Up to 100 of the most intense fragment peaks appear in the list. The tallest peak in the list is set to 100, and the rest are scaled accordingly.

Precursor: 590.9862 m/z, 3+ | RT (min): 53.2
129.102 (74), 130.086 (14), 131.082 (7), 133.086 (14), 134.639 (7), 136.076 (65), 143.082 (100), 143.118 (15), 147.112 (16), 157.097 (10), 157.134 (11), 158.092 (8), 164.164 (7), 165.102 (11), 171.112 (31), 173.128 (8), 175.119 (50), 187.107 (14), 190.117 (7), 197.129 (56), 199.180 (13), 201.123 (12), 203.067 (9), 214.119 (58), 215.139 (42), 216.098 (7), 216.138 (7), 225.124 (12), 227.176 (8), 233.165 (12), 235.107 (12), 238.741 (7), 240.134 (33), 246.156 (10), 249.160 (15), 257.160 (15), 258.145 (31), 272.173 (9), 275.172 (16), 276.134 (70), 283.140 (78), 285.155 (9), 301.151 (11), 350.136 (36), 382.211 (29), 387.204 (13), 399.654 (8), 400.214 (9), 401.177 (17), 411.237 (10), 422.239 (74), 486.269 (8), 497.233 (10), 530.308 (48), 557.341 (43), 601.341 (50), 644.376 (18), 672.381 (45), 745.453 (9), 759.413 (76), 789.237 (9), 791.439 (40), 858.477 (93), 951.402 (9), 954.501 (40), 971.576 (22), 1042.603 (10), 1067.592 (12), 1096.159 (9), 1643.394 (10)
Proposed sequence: [+43.0058]-VASVSQNAIVSAAGNIAR
Estimated confidence: secure
Modifications: carbamylation on the N-terminus; Molecular formula: C73H127N25O26; Calculated monoisotopic mass: 1769.9384 Da; Error: -0.9 ppm; Cleavages seen: 13 of 17; From protein: Nuclear pore complex protein Nup155 (NUP155, O75694); Location: 315-332; Species: Homo sapiens; Observed mass: 1769.937 Da; Order not fixed by the main ion series: S5-N7, G14-I16
Matched peaks: 175.12 [y1 +R], 246.16 [y2 +A], 530.31 [y5 +GNI], 601.34 [y6 +A], 672.38 [y7 +A], 759.41 [y8 +S], 858.48 [y9 +V], 971.58 [y10 +I], 1042.60 [y11 +A], 143.08 [b1 +[+43.0058]-V], 214.12 [b2 +A], 301.15 [b3 +S], 400.21 [b4 +V], 158.09 [y1-17], 283.14 [b3-18], 382.21 [b4-18], 240.13 [internal ASV-18], 258.15 [internal ASV], 285.16 [internal GNI], 401.18 [internal SQNA]

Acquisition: The biological material was derived from Homo sapiens. Sample details: material: lung tissue; clinical group: lung squamous cell carcinoma tumor; method: label-free LC-MS/MS, Q Exactive, basic reversed-phase fractionation; fraction: bRPLC fraction 06. Protease for the digest: trypsin. The spectra were recorded with HCD fragmentation.